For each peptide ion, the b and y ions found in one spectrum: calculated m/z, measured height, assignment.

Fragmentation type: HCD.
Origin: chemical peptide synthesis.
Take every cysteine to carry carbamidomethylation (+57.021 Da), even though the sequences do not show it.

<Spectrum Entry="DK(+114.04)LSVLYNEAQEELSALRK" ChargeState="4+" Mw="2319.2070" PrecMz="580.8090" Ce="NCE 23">
<productMz>147.113 279.648 329.182 358.172 385.724 463.244 467.256 471.256 473.272 517.599 524.277 537.301 555.293 558.288 572.820 588.316 588.798 637.341 655.021 657.357 694.362 770.441 775.894 832.436 925.486 933.504</productMz>
<intensity>1 1 1 5 7 11 5 6 2 30 8 8 17 8 40 2 4 31 2 57 100 52 95 22 2 8</intensity>
<ann>"y1" "b4 2+" "b5 2+" "b2" "b6 2+" "y12 3+" "b7 2+" "b3" "y8 2+" "y13 3+" "b8 2+" "y9 2+" "y14 3+" "b4" "y10 2+" "y15 3+" "b9 2+" "y11 2+" "y17 3+" "b5" "y12 2+" "b6" "y13 2+" "y14 2+" "y16 2+" "b7"</ann>
</Spectrum>

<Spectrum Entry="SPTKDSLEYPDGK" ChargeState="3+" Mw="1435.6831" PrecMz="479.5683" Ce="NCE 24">
<productMz>147.113 185.092 204.134 208.611 286.140 290.142 308.650 319.161 354.664 365.193 414.235 416.214 429.714 511.245 529.262 576.283 579.277 616.294 617.285 626.806 675.333 708.320 729.378 821.404 858.420 908.436 1021.484 1023.463</productMz>
<intensity>2 12 34 20 1 17 1 8 1 6 2 100 20 10 3 4 58 13 5 40 16 40 17 1 40 2 7 4</intensity>
<ann>"y1" "b2" "y2" "y4 2+" "b3" "y5 2+" "b6 2+" "y3" "y6 2+" "b7 2+" "b4" "y4" "b8 2+" "b9 2+" "b5" "y10 2+" "y5" "b6" "b11 2+" "y11 2+" "y12 2+" "y6" "b7" "y7" "b8" "y8" "b9" "y9"</ann>
</Spectrum>

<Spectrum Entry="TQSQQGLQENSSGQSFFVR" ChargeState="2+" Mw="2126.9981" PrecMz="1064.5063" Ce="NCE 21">
<productMz>175.119 230.114 274.187 421.256 445.204 568.324 573.263 655.356 743.368 840.436 842.408 871.427 906.437 927.468 949.953 1000.469 1014.500 1114.512 1128.543 1257.586 1385.644 1555.750 1683.808</productMz>
<intensity>50 25 25 50 25 25 50 50 38 38 12 25 25 38 100 25 38 12 50 50 62 50 25</intensity>
<ann>"y1" "b2" "y2" "y3" "b4" "y4" "b5" "y5" "b7" "y7" "y15 2+" "b8" "y16 2+" "y8" "y17 2+" "b9" "y9" "b10" "y10" "y11" "y12" "y14" "y15"</ann>
</Spectrum>

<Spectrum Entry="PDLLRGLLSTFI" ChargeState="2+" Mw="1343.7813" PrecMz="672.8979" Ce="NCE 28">
<productMz>132.102 213.087 279.170 326.171 380.218 383.235 439.255 439.777 467.250 483.293 533.816 580.334 595.356 607.351 652.378 765.462 878.546 906.541 965.578 1019.625 1066.625 1132.709 1213.694 1247.736</productMz>
<intensity>17 18 100 11 9 6 2 20 7 16 26 3 8 12 2 18 40 4 20 4 59 4 15 4</intensity>
<ann>"y1" "b2" "y2" "b3" "y3" "b7 2+" "b4" "b8 2+" "y4" "b9 2+" "b10 2+" "y5" "b5" "b11 2+" "b6" "b7" "b8" "y8" "b9" "y9" "b10" "y10" "b11" "y11"</ann>
</Spectrum>

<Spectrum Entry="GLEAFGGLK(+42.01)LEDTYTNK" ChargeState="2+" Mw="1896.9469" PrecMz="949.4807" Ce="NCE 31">
<productMz>147.113 171.113 261.156 300.155 362.203 371.193 518.261 525.267 575.282 577.290 626.314 632.304 741.341 745.388 764.388 799.907 870.384 915.493 983.468 1028.578 1153.573 1266.658 1323.679 1380.701 1527.769 1598.806</productMz>
<intensity>7 64 22 59 30 37 6 25 4 4 40 5 35 9 7 1 48 5 68 1 61 16 39 100 31 10</intensity>
<ann>"y1" "b2" "y2" "b3" "y3" "b4" "b5" "y4" "b6" "y9 2+" "y5" "b7" "y6" "b8" "y13 2+" "y14 2+" "y7" "b9" "y8" "b10" "y9" "y10" "y11" "y12" "y13" "y14"</ann>
</Spectrum>

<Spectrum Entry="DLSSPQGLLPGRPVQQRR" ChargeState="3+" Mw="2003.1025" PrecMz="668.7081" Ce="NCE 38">
<productMz>175.119 229.118 316.150 331.220 392.233 403.182 459.279 470.283 547.320 603.863 660.405 685.315 688.915 752.945 783.458 801.471 844.987 888.503</productMz>
<intensity>100 38 12 2 3 3 1 2 32 22 6 2 51 21 8 47 13 21</intensity>
<ann>"y1" "b2" "b3" "y2" "y6 2+" "b4" "y3" "y7 2+" "y9 2+" "y10 2+" "y11 2+" "b7" "y12 2+" "y13 2+" "y6" "y14 2+" "y15 2+" "y16 2+"</ann>
</Spectrum>